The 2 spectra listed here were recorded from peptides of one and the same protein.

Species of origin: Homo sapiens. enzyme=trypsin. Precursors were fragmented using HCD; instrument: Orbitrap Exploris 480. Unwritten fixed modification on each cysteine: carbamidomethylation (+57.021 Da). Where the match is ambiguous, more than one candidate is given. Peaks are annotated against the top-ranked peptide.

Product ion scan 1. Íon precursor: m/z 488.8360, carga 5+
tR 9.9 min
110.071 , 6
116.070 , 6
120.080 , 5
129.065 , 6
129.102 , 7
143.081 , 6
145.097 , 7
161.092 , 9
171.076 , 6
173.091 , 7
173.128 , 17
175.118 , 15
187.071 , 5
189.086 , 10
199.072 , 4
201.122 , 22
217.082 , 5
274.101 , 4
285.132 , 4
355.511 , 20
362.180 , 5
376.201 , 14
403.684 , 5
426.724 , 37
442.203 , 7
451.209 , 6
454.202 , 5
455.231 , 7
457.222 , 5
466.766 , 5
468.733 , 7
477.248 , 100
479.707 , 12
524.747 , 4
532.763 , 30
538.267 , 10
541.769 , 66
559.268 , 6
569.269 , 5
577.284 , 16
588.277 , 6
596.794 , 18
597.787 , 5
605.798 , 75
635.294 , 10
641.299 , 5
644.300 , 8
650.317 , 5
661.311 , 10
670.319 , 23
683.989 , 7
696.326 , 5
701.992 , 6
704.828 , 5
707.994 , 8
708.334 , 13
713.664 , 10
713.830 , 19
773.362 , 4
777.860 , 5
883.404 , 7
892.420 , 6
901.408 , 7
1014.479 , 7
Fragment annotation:
175.118,y_1
538.267,y_4
376.201,y_6++
426.724,y_7++
477.248,y_8++
541.769,y_9++
577.284,y_10++
605.798,y_11++
670.319,y_12++
713.830,y_13++
777.860,y_14++
892.420,y_16++
713.664,y_19+++
201.122,b_2
644.300,b_12++
468.733,y_8-NH3++
532.763,y_9-H2O++
596.794,y_11-H2O++
661.311,y_12-H2O++
704.828,y_13-H2O++
883.404,y_16-H2O++
635.294,b_12-H2O++
173.128,a_2
129.065,GA internal
145.097,TA-CO internal
161.092,ST-CO internal
171.076,ST-H2O internal
173.091,TA internal
187.071,EG internal
189.086,ST internal
199.072,SE-H2O internal
217.082,SE internal
274.101,SEG internal
285.132,FH internal
457.222,TAFH internal
110.071,imm H
120.080,imm F
Proposed sequence: ISTAFHTQQSEGAETTGRPHER (confidence 99%)

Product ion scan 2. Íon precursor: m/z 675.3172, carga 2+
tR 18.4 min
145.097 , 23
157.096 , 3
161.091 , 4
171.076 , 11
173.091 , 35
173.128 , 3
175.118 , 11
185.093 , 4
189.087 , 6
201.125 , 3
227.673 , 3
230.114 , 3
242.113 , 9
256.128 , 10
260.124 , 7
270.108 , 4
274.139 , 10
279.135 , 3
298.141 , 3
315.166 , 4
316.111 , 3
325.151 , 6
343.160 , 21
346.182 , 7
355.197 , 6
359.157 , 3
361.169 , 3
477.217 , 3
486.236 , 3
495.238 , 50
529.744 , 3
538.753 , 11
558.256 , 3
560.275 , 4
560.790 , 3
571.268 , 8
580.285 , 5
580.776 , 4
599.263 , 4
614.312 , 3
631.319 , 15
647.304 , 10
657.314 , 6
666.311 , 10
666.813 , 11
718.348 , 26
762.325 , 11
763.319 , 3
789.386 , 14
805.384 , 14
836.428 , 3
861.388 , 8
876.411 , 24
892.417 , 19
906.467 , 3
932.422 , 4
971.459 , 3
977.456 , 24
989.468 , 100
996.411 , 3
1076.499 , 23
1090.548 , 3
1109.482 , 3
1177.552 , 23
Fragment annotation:
175.118,y_1
631.319,y_5
718.348,y_6
805.384,y_7
892.417,y_8
989.468,y_9
495.238,y_9++
1076.499,y_10
538.753,y_10++
1177.552,y_11
173.091,b_2
274.139,b_3
361.169,b_4
971.459,y_9-H2O
486.236,y_9-H2O++
529.744,y_10-H2O++
256.128,b_3-H2O
343.160,b_4-H2O
145.097,a_2
666.311,parent-H2O++
157.096,SP-CO internal
161.091,TS-CO internal
171.076,TS-H2O internal
185.093,SP internal
189.087,TS internal
242.113,ATS-H2O internal
260.124,ATS internal
359.157,SPSS internal
666.813,parent-H2O++ M+1
Proposed sequence: TATSPSSSPMLDR (confidence 99%)

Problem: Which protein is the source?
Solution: Mucin-4 (MUC4, Q99102).